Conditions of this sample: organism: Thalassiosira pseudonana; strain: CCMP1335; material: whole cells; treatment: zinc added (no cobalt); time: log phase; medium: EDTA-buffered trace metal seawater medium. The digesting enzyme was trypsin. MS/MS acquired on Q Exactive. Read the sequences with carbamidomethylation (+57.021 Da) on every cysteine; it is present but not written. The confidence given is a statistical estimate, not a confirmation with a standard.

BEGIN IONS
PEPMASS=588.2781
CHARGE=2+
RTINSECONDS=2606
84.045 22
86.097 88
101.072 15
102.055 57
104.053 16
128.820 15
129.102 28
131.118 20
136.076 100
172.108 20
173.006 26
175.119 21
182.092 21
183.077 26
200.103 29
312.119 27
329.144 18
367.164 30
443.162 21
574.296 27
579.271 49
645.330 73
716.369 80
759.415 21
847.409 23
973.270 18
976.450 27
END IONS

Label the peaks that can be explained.
84.045: imm. E-H2O
101.072: a1
102.055: imm. E
104.053: imm. M
172.108: a2
175.119: y1
182.092: b2-H2O
183.077: b2-NH3
200.103: b2
312.119: b3-NH3
329.144: b3
443.162: b4-NH3
574.296: y5
579.271: precursor-H2O++
645.330: y6
716.369: y7
847.409: y8
976.450: y9

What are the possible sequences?
QAEMAAAEAQR (almost certain)

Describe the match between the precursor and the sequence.
Compared with the calculated m/z (588.2773), the error amounts to +1.3 ppm.

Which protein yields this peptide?
Beta'-coat protein (COP3, B8C0Z9, Thalassiosira pseudonana), residues 953 to 963.

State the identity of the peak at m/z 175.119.
Assignment for m/z 175.119: y1, i.e. the last residue (R), charge 1+.

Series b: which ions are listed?
b2 and b3.